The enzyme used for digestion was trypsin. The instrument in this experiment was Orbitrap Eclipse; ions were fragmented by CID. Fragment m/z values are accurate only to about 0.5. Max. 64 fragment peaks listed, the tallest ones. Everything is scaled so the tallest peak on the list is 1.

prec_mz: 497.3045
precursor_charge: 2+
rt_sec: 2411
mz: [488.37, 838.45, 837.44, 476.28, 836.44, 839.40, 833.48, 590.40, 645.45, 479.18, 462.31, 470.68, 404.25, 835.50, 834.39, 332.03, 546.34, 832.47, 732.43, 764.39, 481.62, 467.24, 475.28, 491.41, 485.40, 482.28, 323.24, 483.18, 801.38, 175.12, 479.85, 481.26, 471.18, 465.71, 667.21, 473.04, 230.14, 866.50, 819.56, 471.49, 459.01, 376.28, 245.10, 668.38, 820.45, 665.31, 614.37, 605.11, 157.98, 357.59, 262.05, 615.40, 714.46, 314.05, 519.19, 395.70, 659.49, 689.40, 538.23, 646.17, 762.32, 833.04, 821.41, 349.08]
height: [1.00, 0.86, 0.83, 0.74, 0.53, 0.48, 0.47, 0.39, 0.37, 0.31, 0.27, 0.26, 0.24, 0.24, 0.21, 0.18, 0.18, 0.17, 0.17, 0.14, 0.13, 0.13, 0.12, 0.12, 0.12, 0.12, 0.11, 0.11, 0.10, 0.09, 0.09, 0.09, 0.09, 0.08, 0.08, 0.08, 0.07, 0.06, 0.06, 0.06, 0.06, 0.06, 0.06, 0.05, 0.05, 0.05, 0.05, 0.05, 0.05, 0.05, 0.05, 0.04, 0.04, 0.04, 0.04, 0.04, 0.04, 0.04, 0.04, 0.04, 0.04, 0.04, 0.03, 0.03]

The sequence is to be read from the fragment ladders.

Converting the precursor at m/z 497.3045 (2+) to neutral mass gives 992.594 Da.

From a start of water plus a proton (19.018), the y ions read from the C-terminal end:
y1 175.12: +156.10 = R
y2 262.05: +86.93 = S
y3 349.08: +87.03 = S
y5 519.19: +170.11 = a gap that fits A + V, or G + L/I (order open)
y6 590.40: +71.21 = A
From the final y ion to the full peptide (MH+): 403.20 = V with the terminal +304.21

b ions, from the N-terminus, starting at a proton (1.007):
b1 404.25: +403.24 = V with the terminal +304.21
b2 475.28: +71.03 = A
b3 546.34: +71.06 = A
b4 645.45: +99.11 = V
b5 732.43: +86.98 = S
b6 819.56: +87.13 = S
(MH+ - H2O) less the final b ion: 156.03 = R

The peptide that matches is (+304.21)-VAAVSSR, with a calculated mass of 992.594 Da.

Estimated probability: 0.99
Assigned peaks: {"488.37": "prec-H2O²⁺", "590.40": "y_6", "645.45": "b_4", "404.25": "b_1", "546.34": "b_3", "732.43": "b_5", "475.28": "b_2", "801.38": "b_6-H2O", "175.12": "y_1", "819.56": "b_6", "376.28": "a_1", "245.10": "y_2-NH3", "157.98": "y_1-NH3", "262.05": "y_2", "714.46": "b_5-H2O", "519.19": "y_5", "349.08": "y_3"}